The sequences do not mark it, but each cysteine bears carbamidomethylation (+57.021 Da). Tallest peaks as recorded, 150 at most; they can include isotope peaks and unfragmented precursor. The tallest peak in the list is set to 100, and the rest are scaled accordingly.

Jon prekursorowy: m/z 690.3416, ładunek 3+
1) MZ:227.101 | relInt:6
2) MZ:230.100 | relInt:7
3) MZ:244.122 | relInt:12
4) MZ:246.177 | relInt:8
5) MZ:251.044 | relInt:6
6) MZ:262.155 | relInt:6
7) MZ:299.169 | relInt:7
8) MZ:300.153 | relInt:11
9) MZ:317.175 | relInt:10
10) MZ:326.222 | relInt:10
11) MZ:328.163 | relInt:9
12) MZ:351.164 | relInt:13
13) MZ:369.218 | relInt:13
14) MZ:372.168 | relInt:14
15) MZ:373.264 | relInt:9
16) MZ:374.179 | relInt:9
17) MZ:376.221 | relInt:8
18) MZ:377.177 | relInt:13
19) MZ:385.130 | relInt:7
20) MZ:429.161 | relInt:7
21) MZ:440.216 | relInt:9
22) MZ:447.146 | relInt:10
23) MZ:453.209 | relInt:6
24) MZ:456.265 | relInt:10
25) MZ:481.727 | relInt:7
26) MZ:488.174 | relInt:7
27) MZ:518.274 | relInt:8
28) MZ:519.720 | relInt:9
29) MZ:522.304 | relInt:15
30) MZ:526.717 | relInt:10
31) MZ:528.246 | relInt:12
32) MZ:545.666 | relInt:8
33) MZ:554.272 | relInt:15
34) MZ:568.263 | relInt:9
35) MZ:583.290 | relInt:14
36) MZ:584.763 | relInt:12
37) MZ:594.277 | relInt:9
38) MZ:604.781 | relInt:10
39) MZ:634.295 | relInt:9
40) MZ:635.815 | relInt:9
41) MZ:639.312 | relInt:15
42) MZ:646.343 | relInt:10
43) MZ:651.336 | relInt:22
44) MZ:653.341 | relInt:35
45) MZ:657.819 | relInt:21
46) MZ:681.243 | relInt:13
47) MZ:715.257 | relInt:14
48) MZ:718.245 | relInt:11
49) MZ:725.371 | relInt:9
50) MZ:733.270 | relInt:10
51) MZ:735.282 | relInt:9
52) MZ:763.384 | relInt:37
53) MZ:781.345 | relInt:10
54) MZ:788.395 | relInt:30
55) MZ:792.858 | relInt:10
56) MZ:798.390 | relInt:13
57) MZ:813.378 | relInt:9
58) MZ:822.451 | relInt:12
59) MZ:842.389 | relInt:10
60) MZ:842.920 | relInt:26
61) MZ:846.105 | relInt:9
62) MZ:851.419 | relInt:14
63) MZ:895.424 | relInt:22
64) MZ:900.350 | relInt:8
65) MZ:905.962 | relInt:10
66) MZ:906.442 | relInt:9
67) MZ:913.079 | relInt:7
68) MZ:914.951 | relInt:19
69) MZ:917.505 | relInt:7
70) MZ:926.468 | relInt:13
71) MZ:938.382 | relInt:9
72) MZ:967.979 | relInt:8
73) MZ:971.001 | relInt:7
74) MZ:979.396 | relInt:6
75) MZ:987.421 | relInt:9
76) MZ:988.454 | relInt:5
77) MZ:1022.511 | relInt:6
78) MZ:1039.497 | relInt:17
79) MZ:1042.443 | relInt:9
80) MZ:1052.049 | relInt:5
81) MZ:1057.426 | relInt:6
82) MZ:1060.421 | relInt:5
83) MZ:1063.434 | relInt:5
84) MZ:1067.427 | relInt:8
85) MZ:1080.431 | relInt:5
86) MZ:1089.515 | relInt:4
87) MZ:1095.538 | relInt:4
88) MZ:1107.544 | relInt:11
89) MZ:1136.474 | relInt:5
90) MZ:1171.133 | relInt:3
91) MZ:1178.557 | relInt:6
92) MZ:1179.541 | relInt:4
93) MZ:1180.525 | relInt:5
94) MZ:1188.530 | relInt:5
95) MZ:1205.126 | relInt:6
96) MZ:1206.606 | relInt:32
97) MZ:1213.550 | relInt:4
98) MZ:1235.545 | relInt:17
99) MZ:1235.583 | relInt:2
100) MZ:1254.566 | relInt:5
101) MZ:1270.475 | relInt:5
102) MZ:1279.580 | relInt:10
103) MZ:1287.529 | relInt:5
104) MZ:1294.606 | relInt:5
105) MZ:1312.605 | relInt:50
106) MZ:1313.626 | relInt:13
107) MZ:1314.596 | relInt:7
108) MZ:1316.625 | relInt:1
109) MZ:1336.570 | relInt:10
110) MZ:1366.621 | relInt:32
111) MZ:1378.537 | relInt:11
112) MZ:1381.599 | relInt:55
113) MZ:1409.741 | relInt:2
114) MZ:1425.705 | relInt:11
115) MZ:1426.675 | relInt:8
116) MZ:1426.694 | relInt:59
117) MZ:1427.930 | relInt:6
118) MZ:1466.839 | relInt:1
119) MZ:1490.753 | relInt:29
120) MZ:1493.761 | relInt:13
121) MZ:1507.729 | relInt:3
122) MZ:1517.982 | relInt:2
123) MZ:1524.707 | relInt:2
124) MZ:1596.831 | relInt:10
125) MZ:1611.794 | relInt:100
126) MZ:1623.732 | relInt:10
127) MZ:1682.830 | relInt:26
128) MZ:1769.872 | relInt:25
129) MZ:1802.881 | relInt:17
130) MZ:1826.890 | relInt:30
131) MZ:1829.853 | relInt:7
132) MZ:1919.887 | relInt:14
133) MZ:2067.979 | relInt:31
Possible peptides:
* ELGSASVISWNHHEFEVK, confident
Calculated monoisotopic mass: 2068.0014 Da
Precursor error: +0.8 ppm
Protein's organism: Mus musculus
Residues the ladder does not order: E1-L2, S6-V7, S9-W10, N11-H12, E14-E16, V17-K18
Peak assignments: 246.18 (y2); 300.15 (b3); 440.22 (b5-H2O); 604.78 (y9-NH3++); 651.34 (y5); 788.40 (y6); 1039.50 (y8); 1294.61 (y10-H2O); 1312.61 (y10); 1425.71 (y11); 1507.73 (y12-NH3); 1611.79 (y13); 1682.83 (y14); 1769.87 (y15); 1826.89 (y16)

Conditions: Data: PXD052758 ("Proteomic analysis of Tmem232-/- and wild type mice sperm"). The biological source of the sample is Mus musculus. The sample: material: sperm from caudal epididymis; time: 8 weeks old; multiplexed genotypes: Tmem232 knockout and wild type. The protease used was trypsin. For these measurements the instrument was timsTOF Pro. The software merged each recognised isotope cluster into one peak at charge 1.